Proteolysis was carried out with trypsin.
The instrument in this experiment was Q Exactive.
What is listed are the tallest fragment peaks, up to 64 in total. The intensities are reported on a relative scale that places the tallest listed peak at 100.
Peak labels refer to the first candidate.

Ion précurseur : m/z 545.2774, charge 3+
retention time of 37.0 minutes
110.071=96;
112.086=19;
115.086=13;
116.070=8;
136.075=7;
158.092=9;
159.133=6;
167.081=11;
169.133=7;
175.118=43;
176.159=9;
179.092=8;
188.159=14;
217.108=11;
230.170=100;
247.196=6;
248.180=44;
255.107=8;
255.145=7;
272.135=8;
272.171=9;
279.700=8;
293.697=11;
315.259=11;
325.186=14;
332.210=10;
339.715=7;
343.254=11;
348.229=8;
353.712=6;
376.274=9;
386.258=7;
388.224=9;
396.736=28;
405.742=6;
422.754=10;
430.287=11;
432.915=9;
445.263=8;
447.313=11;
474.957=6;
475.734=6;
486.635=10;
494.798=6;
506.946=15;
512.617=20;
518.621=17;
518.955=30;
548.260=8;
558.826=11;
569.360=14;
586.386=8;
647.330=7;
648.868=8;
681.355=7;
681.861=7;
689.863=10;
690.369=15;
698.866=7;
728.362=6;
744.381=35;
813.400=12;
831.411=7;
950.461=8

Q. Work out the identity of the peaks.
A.
110.071: imm H
112.086: imm R-NH3
158.092: y1-NH3
175.118: y1
230.170: whole tag
272.135: y2-NH3
293.697: b3^2+
315.259: a1
325.186: internal-PVQ
343.254: b1
353.712: b4-NH3^2+
396.736: b5-H3PO4^2+
430.287: b2
445.263: b6-H3PO4^2+
475.734: y8-H3PO4^2+
494.798: b7-H3PO4^2+
512.617: parent-H3PO4^3+
548.260: y4
558.826: b8-H3PO4^2+
569.360: b3-NH3
586.386: b3
647.330: y5
744.381: y6
813.400: y7-H3PO4
950.461: y8-H3PO4

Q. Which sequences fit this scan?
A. [TMT6plex]-ISRHS[Phospho]PVQMNR
Conf.: 0.99
Also possible: n/a

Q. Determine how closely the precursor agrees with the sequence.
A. The computed m/z is 545.2780; the error is therefore -1.1 ppm.

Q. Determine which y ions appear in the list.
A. y1, y4, y5 and y6.

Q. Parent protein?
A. F-BAR domain only protein 2 (FCHO2, Q0JRZ9), residues 390 to 400.

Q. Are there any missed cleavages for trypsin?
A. Count: 1. Location: after R3.